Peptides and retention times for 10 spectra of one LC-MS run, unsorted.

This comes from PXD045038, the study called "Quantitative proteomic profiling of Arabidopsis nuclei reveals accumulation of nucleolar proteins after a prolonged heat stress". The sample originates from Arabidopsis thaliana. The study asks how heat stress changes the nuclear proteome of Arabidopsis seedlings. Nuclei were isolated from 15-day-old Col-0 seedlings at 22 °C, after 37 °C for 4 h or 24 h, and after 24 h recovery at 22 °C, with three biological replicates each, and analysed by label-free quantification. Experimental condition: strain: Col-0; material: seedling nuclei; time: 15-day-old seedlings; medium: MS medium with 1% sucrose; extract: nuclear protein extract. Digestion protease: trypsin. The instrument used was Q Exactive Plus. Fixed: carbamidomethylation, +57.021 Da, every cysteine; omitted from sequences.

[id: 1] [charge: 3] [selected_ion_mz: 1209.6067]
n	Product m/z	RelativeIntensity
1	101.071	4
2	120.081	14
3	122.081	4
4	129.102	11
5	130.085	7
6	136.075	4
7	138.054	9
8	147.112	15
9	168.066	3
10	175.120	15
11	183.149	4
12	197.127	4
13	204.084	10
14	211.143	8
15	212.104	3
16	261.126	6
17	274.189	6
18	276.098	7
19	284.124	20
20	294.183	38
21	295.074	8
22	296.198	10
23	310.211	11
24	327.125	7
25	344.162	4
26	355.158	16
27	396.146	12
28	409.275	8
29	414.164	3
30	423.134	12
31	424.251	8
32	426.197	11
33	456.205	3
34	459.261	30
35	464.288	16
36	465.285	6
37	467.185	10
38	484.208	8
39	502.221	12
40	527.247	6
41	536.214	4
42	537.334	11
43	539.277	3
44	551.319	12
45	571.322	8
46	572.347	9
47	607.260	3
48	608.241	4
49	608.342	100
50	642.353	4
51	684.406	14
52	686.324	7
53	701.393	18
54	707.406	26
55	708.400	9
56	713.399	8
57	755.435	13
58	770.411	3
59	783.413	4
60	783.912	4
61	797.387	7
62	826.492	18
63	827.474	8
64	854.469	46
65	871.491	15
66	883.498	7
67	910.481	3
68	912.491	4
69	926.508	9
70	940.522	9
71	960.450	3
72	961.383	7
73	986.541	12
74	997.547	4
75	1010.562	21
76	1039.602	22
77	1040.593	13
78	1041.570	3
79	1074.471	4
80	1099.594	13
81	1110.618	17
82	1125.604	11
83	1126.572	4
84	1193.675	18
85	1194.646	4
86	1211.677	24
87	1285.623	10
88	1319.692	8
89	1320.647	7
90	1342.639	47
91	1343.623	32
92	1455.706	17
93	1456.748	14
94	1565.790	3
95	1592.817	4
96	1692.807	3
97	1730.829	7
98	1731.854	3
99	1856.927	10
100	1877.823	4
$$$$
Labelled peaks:
| m/z | ion |
|---|---|
| 147.112 | y1 +K |
| 294.183 | y2 +F |
| 464.288 | y4 +GI |
| 551.319 | y5 +S |
| 608.342 | y6 +G |
| 707.406 | y7 +V |
| 854.469 | y8 +F |
| 1010.562 | y10 +GV |
| 1125.604 | y11 +D |
| 1285.623 | y12 +C |
| 1342.639 | y13 +G |
| 1455.706 | y14 +L |
| 1730.829 | y16 +M(ox)Q |
| 1877.823 | y17 +M(ox) |
| 211.143 | b2 +LP |
| 310.211 | b3 +V |
| 409.275 | b4 +V |
| 537.334 | b5 +Q |
| 684.406 | b6 +F |
| 755.435 | b7 +A |
| 826.492 | b8 +A |
| 883.498 | b9 +G |
| 940.522 | b10 +G |
| 1039.602 | b11 +V |
| 1110.618 | b12 +A |
| 1211.677 | b13 +T |
| 129.102 | y1-18 |
| 130.085 | y1-17 |
| 1565.790 | y15-18 |
| 1193.675 | b13-18 |
| 1194.646 | b13-17 |
| 183.149 | a2 |
| 197.127 | int PV |
| 261.126 | int LM(ox) |
| 276.098 | int M(ox)Q |
| 284.124 | int PAD |
| 295.074 | int M(ox)M(ox) |
| 296.198 | int PVV |
| 355.158 | int PADA |
| 423.134 | int M(ox)M(ox)Q |
| 424.251 | int PVVQ |
| 426.197 | int PADAA |
| 539.277 | int PADAAL |
| 571.322 | int PVVQF |
| 101.071 | immonium Q |
| 120.081 | immonium F |
Likeliest peptide: LPVVQFAAGGVATPADAALM(ox)M(ox)QLGCDGVFVGSGIFK, high
RT (min): 70.2

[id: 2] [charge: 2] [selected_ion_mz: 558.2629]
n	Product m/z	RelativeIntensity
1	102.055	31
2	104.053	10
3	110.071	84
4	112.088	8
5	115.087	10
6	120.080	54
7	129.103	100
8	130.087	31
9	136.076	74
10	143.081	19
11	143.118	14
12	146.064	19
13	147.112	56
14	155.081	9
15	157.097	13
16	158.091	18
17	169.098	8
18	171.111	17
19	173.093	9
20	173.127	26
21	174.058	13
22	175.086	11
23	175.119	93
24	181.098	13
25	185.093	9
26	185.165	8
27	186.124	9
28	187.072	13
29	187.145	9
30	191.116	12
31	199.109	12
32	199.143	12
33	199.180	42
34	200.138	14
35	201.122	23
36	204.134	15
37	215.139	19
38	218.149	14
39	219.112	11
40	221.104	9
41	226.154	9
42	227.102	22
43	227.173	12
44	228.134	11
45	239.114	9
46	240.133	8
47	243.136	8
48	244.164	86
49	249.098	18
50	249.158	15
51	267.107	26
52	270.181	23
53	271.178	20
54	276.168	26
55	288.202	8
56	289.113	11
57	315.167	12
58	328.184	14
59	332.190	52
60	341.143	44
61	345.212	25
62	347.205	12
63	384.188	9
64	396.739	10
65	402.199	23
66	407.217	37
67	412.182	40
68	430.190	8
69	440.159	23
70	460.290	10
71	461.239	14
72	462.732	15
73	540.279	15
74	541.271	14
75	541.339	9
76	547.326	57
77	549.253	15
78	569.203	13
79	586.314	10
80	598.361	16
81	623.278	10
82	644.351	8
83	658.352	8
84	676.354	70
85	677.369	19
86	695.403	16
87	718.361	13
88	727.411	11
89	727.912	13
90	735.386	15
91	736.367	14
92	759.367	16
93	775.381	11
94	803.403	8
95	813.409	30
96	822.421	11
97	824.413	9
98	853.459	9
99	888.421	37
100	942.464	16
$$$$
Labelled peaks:
| m/z | ion |
|---|---|
| 175.119 | y1 +R |
| 347.205 | y3 +TA |
| 460.290 | y4 +I |
| 547.326 | y5 +S |
| 407.217 | y7^2 +HE |
| 942.464 | y8 +E |
| 174.058 | b1 +(ac)-M |
| 440.159 | b3 +EH |
| 569.203 | b4 +E |
| 158.091 | y1-17 |
| 658.352 | y6-18 |
| 462.732 | y8-18^2 |
| 146.064 | a1 |
| 549.253 | parent-18^2 |
| 102.055 | immonium E |
| 104.053 | immonium M |
| 110.071 | immonium H |
| 112.088 | immonium R-17 |
Likeliest peptide: (ac)-MEHESITAR, high
RT (min): 16.5

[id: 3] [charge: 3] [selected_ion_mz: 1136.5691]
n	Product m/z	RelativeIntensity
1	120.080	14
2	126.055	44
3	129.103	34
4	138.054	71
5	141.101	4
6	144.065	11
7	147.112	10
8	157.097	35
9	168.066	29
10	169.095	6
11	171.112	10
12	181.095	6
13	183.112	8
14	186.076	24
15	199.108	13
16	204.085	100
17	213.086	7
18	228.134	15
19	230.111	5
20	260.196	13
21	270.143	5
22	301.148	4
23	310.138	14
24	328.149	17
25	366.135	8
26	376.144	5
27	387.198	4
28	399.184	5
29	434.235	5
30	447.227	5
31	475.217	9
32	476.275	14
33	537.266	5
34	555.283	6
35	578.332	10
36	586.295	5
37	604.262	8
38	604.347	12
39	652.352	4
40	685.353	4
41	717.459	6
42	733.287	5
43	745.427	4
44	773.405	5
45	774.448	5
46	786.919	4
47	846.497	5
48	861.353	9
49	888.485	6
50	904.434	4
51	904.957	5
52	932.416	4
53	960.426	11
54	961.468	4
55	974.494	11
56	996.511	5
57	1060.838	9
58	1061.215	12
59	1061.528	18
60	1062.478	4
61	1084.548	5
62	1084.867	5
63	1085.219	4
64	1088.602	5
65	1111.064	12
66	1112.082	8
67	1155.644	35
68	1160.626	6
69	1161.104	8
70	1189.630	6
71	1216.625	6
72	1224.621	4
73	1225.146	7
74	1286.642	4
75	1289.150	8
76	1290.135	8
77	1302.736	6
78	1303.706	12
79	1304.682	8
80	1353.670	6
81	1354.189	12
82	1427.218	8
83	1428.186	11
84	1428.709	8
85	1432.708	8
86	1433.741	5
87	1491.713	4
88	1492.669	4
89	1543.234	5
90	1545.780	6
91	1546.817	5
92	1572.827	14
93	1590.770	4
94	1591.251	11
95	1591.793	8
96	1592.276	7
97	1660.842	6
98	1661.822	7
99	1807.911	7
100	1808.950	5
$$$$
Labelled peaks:
| m/z | ion |
|---|---|
| 147.112 | y1 +K |
| 260.196 | y2 +L |
| 476.275 | y4 +SE |
| 717.459 | y6 +LK |
| 846.497 | y7 +E |
| 1088.602 | y9 +NQ |
| 1189.630 | y10 +T |
| 1303.706 | y11 +N |
| 652.352 | y11^2 |
| 1432.708 | y12 +E |
| 773.405 | y13^2 +L |
| 1660.842 | y14 +D |
| 1807.911 | y15 +F |
| 996.511 | y17^2 +AL |
| 1111.064 | y19^2 +TQ |
| 1160.626 | y20^2 +V |
| 1224.621 | y21^2 +Q |
| 1289.150 | y22^2 +E |
| 1353.670 | y23^2 +E |
| 1427.218 | y24^2 +F |
| 1491.713 | y25^2 +E |
| 1590.770 | y27^2 +PT |
| 157.097 | b2 +GV |
| 228.134 | b3 +A |
| 555.283 | b6 +PTE |
| 960.426 | b9 +FEE |
| 1286.642 | y11-17 |
| 537.266 | b6-18 |
| 129.103 | a2 |
| 270.143 | int APT |
| 301.148 | int TQA |
| 310.138 | int PTE-18 |
| 328.149 | int PTE |
| 399.184 | int APTE |
| 475.217 | int PTEF |
| 604.262 | int PTEFE |
| 120.080 | immonium F |
Likeliest peptide: GVAPTEFEEQVTQALFDLENTNQELKSELK, high
RT (min): 76.3

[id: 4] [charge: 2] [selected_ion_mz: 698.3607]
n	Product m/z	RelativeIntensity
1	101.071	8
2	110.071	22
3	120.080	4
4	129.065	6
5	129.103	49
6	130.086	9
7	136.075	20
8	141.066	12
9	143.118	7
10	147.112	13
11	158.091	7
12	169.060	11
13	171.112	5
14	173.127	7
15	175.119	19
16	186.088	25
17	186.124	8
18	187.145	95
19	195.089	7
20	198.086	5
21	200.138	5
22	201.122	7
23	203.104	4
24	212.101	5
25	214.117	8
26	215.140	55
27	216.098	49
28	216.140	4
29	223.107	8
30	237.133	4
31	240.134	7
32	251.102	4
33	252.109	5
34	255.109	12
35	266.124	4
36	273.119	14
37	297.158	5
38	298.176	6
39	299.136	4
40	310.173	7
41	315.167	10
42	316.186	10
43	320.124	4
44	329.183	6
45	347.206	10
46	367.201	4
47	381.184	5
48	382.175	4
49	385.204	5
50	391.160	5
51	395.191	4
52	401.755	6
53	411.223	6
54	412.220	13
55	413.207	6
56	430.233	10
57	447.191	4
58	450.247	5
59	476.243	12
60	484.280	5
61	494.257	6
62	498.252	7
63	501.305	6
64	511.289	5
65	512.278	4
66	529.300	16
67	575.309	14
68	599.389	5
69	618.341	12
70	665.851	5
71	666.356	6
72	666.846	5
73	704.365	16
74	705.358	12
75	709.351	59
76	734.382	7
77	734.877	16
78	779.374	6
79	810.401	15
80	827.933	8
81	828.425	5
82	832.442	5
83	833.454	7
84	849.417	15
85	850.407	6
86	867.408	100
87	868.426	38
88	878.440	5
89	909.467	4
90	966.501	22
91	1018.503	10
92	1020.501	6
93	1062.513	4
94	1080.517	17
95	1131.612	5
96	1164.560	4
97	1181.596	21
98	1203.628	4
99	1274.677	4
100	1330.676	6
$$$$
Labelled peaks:
| m/z | ion |
|---|---|
| 147.112 | y1 +K |
| 310.173 | y2 +Y |
| 411.223 | y3 +T |
| 498.252 | y4 +S |
| 709.351 | y6 +PN |
| 810.401 | y7 +T |
| 867.408 | y8 +G |
| 966.501 | y9 +V |
| 1080.517 | y10 +N |
| 1181.596 | y11 +T |
| 215.140 | b2 +TL |
| 316.186 | b3 +T |
| 430.233 | b4 +N |
| 529.300 | b5 +V |
| 129.103 | y1-18 |
| 130.086 | y1-17 |
| 849.417 | y8-18 |
| 850.407 | y8-17 |
| 1062.513 | y10-18 |
| 1164.560 | y11-17 |
| 298.176 | b3-18 |
| 412.220 | b4-18 |
| 413.207 | b4-17 |
| 511.289 | b5-18 |
| 512.278 | b5-17 |
| 187.145 | a2 |
| 501.305 | a5 |
| 186.124 | int NV-28 |
| 198.086 | int TN-18 |
| 212.101 | int PN |
| 214.117 | int NV |
| 216.098 | int TN |
| 299.136 | int PNS |
| 315.167 | int TNV |
| 329.183 | int LTN |
| 136.075 | immonium Y |
Likeliest peptide: TLTNVGTPNSTYK, high
RT (min): 17.4

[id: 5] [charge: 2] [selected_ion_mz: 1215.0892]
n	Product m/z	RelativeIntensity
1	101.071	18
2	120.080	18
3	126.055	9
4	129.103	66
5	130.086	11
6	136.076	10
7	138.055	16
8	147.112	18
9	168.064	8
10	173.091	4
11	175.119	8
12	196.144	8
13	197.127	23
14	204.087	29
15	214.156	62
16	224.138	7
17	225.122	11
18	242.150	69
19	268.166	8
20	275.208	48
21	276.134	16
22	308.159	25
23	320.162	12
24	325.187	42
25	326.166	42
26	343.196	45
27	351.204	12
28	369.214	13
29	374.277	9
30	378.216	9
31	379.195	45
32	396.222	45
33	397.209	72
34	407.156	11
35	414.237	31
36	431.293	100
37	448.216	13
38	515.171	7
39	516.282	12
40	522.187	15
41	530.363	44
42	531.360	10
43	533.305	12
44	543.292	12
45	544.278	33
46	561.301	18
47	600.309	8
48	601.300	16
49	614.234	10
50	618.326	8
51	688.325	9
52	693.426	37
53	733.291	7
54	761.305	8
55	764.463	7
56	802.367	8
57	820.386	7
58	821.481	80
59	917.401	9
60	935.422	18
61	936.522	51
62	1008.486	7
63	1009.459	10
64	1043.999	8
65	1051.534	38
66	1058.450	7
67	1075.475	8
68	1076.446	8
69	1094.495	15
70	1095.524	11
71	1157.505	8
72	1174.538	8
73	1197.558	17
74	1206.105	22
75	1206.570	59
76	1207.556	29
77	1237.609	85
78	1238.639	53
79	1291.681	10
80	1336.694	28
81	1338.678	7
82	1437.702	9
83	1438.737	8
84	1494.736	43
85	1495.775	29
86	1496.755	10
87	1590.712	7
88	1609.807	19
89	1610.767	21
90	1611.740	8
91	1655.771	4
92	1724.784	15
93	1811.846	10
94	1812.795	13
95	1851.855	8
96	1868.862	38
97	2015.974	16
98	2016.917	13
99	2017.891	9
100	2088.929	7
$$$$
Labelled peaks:
| m/z | ion |
|---|---|
| 147.112 | y1 +K |
| 275.208 | y2 +K |
| 374.277 | y3 +V |
| 431.293 | y4 +G |
| 530.363 | y5 +V |
| 693.426 | y6 +Y |
| 764.463 | y7 +A |
| 821.481 | y8 +G |
| 936.522 | y9 +D |
| 1051.534 | y10 +D |
| 1237.609 | y11 +W |
| 1336.694 | y12 +V |
| 1494.736 | y14 +GT |
| 1609.807 | y15 +D |
| 1724.784 | y16 +D |
| 1811.846 | y17 +S |
| 1868.862 | y18 +G |
| 2015.974 | y19 +F |
| 1008.486 | y19^2 |
| 1043.999 | y20^2 +A |
| 1094.495 | y21^2 +T |
| 242.150 | b2 +QL |
| 343.196 | b3 +T |
| 414.237 | b4 +A |
| 561.301 | b5 +F |
| 618.326 | b6 +G |
| 820.386 | b8 +SD |
| 935.422 | b9 +D |
| 129.103 | y1-18 |
| 130.086 | y1-17 |
| 1851.855 | y18-17 |
| 224.138 | b2-18 |
| 225.122 | b2-17 |
| 325.187 | b3-18 |
| 326.166 | b3-17 |
| 396.222 | b4-18 |
| 397.209 | b4-17 |
| 543.292 | b5-18 |
| 544.278 | b5-17 |
| 600.309 | b6-18 |
| 601.300 | b6-17 |
| 688.325 | b7-17 |
| 802.367 | b8-18 |
| 917.401 | b9-18 |
| 1075.475 | b11-18 |
| 1076.446 | b11-17 |
| 1174.538 | b12-18 |
| 101.071 | a1 |
| 214.156 | a2 |
| 533.305 | a5 |
| 1206.570 | parent-17^2 |
| 173.091 | int TA |
| 276.134 | int AFG |
| 320.162 | int TAF |
| 407.156 | int FGSD |
| 120.080 | immonium F |
| 136.076 | immonium Y |
Likeliest peptide: QLTAFGSDDGTVWDDGAYVGVKK, high
RT (min): 40.9

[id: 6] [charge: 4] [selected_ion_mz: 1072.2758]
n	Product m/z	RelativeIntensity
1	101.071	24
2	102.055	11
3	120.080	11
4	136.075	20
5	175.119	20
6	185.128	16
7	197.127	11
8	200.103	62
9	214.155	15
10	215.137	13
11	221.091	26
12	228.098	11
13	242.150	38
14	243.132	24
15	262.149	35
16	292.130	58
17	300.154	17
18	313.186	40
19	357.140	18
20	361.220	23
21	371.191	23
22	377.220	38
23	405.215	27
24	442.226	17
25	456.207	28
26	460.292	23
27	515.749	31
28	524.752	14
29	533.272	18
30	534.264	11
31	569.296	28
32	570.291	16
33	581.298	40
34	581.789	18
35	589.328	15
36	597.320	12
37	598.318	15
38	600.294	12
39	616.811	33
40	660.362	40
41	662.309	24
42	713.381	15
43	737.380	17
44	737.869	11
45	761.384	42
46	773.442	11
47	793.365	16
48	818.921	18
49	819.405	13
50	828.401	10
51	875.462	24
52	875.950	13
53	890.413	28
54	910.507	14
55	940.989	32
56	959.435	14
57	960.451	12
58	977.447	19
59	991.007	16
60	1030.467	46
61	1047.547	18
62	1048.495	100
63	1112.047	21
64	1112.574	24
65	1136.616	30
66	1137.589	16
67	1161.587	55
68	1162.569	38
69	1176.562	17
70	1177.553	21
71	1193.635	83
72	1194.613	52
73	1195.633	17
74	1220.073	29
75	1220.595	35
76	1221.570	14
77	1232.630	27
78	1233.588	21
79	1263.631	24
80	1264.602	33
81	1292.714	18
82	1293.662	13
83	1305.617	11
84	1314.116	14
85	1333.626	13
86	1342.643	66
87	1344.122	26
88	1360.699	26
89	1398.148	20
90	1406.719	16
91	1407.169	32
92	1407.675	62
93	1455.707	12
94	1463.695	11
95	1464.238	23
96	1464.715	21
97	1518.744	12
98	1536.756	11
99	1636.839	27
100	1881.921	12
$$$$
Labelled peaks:
| m/z | ion |
|---|---|
| 175.119 | y1 +R |
| 262.149 | y2 +S |
| 361.220 | y3 +V |
| 460.292 | y4 +V |
| 589.328 | y5 +E |
| 660.362 | y6 +A |
| 773.442 | y7 +I |
| 910.507 | y8 +H |
| 1136.616 | y10 +PE |
| 1193.635 | y11 +G |
| 597.320 | y11^2 |
| 1292.714 | y12 +V |
| 1406.719 | y13 +N |
| 1636.839 | y15 +TE |
| 818.921 | y15^2 |
| 875.462 | y16^2 +L |
| 940.989 | y17^2 +M |
| 1047.547 | y19^2 +NV |
| 1112.047 | y20^2 +E |
| 1176.562 | y21^2 +E |
| 1220.073 | y22^2 +S |
| 1263.631 | y23^2 +S |
| 1314.116 | y24^2 +T |
| 1342.643 | y25^2 +G |
| 1407.169 | y26^2 +E |
| 1463.695 | y27^2 +L |
| 221.091 | b2 +YG |
| 292.130 | b3 +A |
| 405.215 | b4 +I |
| 533.272 | b5 +Q |
| 662.309 | b6 +E |
| 761.384 | b7 +V |
| 890.413 | b8 +E |
| 977.447 | b9 +S |
| 1048.495 | b10 +A |
| 1161.587 | b11 +I |
| 1232.630 | b12 +A |
| 1360.699 | b13 +Q |
| 1518.744 | y14-17 |
| 1305.617 | y24-17^2 |
| 1333.626 | y25-18^2 |
| 1398.148 | y26-18^2 |
| 959.435 | b9-18 |
| 1030.467 | b10-18 |
| 377.220 | a4 |
| 185.128 | int AI |
| 200.103 | int AQ |
| 214.155 | int IQ-28 |
| 242.150 | int IQ |
| 243.132 | int LE |
| 300.154 | int LEG |
| 313.186 | int AIQ |
| 371.191 | int IQE |
| 101.071 | immonium Q |
| 102.055 | immonium E |
| 136.075 | immonium Y |
| 1407.675 | y26^2 M+1 |
Likeliest peptide: YGAIQEVESAIAQLEGTSSEENVMLTENVGPEHIAEVVSR, high
RT (min): 74.4

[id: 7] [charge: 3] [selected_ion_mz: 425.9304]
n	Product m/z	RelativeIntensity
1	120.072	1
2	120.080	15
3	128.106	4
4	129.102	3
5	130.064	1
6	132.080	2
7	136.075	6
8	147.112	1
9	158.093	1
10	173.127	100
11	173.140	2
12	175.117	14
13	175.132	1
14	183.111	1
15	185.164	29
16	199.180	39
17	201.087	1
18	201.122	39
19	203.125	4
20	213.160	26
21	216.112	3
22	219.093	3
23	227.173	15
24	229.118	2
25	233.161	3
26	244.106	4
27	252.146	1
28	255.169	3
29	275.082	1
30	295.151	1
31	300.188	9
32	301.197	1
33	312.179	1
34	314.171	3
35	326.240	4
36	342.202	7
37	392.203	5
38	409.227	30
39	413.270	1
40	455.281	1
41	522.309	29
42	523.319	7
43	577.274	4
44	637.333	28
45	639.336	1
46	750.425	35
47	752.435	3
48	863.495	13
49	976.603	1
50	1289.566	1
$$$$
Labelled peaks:
| m/z | ion |
|---|---|
| 175.117 | y1 +R |
| 312.179 | y2 +H |
| 409.227 | y3 +P |
| 522.309 | y4 +L |
| 637.333 | y5 +D |
| 750.425 | y6 +L |
| 863.495 | y7 +I |
| 976.603 | y8 +L |
| 201.122 | b2 +SL |
| 300.188 | b3 +V |
| 413.270 | b4 +L |
| 158.093 | y1-17 |
| 295.151 | y2-17 |
| 392.203 | y3-17 |
| 183.111 | b2-18 |
| 173.127 | a2 |
| 185.164 | int LV-28 |
| 199.180 | int LI-28 |
| 213.160 | int LV |
| 227.173 | int LI |
| 229.118 | int LD |
| 326.240 | int LVL |
| 455.281 | int LILD |
Likeliest peptide: SLVLILDLPHR, high
RT (min): 50.5

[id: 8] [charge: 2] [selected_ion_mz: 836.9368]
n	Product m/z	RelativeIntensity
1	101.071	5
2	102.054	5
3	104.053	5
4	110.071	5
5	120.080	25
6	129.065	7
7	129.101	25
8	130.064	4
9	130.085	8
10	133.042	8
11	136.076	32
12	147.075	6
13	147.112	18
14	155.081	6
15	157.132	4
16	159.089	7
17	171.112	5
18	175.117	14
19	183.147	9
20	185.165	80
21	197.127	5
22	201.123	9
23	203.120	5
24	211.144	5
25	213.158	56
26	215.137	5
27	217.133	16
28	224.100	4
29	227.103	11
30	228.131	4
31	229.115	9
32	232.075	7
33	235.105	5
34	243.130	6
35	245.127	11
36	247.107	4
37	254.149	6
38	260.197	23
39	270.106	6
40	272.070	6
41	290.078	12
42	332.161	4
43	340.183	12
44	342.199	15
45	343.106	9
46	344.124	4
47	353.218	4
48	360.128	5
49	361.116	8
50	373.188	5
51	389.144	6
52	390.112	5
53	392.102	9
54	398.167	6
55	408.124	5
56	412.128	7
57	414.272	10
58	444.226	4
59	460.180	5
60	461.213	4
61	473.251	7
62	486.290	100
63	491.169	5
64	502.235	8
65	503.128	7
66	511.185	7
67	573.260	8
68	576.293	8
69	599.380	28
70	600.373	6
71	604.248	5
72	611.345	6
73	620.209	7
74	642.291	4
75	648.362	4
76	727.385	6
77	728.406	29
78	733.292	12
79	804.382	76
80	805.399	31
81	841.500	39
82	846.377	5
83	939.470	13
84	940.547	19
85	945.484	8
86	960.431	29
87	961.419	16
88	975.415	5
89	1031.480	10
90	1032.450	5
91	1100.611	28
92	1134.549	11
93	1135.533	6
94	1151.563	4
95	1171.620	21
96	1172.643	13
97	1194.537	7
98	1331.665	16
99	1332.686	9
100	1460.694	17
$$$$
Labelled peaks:
| m/z | ion |
|---|---|
| 147.112 | y1 +K |
| 260.197 | y2 +L |
| 486.290 | y4 +PE |
| 599.380 | y5 +L |
| 728.406 | y6 +E |
| 841.500 | y7 +I |
| 1100.611 | y9 +CV |
| 1171.620 | y10 +A |
| 1331.665 | y11 +C |
| 1460.694 | y12 +E |
| 213.158 | b2 +IV |
| 342.199 | b3 +E |
| 502.235 | b4 +C |
| 573.260 | b5 +A |
| 733.292 | b6 +C |
| 129.101 | y1-18 |
| 130.085 | y1-17 |
| 185.165 | a2 |
| 183.147 | int LP-28 |
| 201.123 | int VE-28 |
| 211.144 | int LP |
| 227.103 | int PE |
| 229.115 | int VE |
| 232.075 | int CA |
| 272.070 | int EC-18 |
| 290.078 | int EC |
| 340.183 | int ELP |
| 343.106 | int ECA-18 |
| 361.116 | int ECA |
| 373.188 | int CVI |
| 389.144 | int VEC |
| 392.102 | int CAC |
| 444.226 | int ACVI |
| 491.169 | int CACV |
| 102.054 | immonium E |
| 133.042 | immonium C(cam) |
Likeliest peptide: IVECACVIELPELK, high
RT (min): 48.6

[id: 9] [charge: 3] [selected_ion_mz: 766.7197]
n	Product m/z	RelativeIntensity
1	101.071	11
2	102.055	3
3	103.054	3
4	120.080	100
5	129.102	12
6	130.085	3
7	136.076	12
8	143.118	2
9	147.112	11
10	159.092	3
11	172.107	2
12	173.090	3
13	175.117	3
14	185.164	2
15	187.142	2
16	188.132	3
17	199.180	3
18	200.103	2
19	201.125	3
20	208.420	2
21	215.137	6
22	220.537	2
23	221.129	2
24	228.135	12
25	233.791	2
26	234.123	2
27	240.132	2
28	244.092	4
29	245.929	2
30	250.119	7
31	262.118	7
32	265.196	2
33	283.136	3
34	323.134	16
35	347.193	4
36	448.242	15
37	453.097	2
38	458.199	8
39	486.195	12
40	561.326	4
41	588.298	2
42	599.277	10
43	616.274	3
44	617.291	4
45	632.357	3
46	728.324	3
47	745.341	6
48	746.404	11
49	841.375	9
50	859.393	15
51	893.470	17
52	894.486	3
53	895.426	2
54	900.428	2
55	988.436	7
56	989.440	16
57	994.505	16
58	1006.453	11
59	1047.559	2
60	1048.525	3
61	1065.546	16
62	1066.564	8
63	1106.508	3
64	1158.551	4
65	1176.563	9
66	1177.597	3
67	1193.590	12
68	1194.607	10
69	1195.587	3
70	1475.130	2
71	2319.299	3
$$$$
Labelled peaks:
| m/z | ion |
|---|---|
| 147.112 | y1 +K |
| 347.193 | y3 +AE |
| 448.242 | y4 +T |
| 561.326 | y5 +L |
| 632.357 | y6 +A |
| 746.404 | y7 +N |
| 893.470 | y8 +F |
| 994.505 | y9 +T |
| 1065.546 | y10 +A |
| 745.341 | b6 |
| 859.393 | b7 +N |
| 1006.453 | b8 +F |
| 129.102 | y1-18 |
| 130.085 | y1-17 |
| 1047.559 | y10-18 |
| 1048.525 | y10-17 |
| 588.298 | y11-18^2 |
| 323.134 | b3-17 |
| 486.195 | b4-17 |
| 599.277 | b5-17 |
| 728.324 | b6-17 |
| 841.375 | b7-18 |
| 988.436 | b8-18 |
| 989.440 | b8-17 |
| 101.071 | a1 |
| 172.107 | int QA-28 |
| 173.090 | int AT |
| 187.142 | int LT-28 |
| 200.103 | int QA |
| 215.137 | int LT |
| 228.135 | int VQ |
| 234.123 | int NF-28 |
| 244.092 | int EN |
| 262.118 | int NF |
| 617.291 | int PNYLE |
| 102.055 | immonium E |
| 120.080 | immonium F |
| 136.076 | immonium Y |
Likeliest peptide: QPNYLENFVQATFNALTAEK, high
RT (min): 81.7

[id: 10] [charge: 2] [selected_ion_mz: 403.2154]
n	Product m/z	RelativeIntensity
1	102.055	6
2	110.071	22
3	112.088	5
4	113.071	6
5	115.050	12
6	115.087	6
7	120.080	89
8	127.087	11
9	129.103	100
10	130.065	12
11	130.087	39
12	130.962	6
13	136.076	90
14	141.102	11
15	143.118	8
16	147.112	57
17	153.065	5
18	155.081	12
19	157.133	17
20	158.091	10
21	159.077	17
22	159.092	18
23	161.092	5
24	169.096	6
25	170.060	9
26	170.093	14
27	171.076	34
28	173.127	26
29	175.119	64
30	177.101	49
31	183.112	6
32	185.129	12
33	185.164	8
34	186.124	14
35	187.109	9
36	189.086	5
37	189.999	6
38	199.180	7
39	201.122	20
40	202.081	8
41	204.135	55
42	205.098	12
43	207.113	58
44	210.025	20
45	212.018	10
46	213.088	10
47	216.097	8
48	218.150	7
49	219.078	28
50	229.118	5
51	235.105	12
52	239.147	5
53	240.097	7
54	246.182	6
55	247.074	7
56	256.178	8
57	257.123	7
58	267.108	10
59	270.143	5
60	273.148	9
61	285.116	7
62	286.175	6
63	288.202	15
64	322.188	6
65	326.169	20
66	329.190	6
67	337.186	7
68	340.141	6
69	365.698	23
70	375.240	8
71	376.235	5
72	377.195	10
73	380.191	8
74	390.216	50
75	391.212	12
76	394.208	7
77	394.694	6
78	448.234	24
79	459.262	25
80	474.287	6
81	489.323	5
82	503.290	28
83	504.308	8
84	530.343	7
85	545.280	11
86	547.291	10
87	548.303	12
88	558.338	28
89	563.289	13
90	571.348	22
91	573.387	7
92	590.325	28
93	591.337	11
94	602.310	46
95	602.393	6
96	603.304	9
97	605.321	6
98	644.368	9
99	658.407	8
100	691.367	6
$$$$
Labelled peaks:
| m/z | ion |
|---|---|
| 147.112 | y1 +K |
| 204.135 | y2 +G |
| 390.216 | y3 +W |
| 503.290 | y4 +I |
| 590.325 | y5 +S |
| 691.367 | y6 +T |
| 115.050 | b2 +GG |
| 216.097 | b3 +T |
| 129.103 | y1-18 |
| 130.087 | y1-17 |
| 186.124 | y2-18 |
| 187.109 | y2-17 |
| 337.186 | y6-18^2 |
| 365.698 | y7-18^2 |
| 285.116 | b4-18 |
| 394.208 | parent-18^2 |
| 394.694 | parent-17^2 |
| 159.092 | immonium W |
Likeliest peptide: GGTSIWGK, high
RT (min): 18.5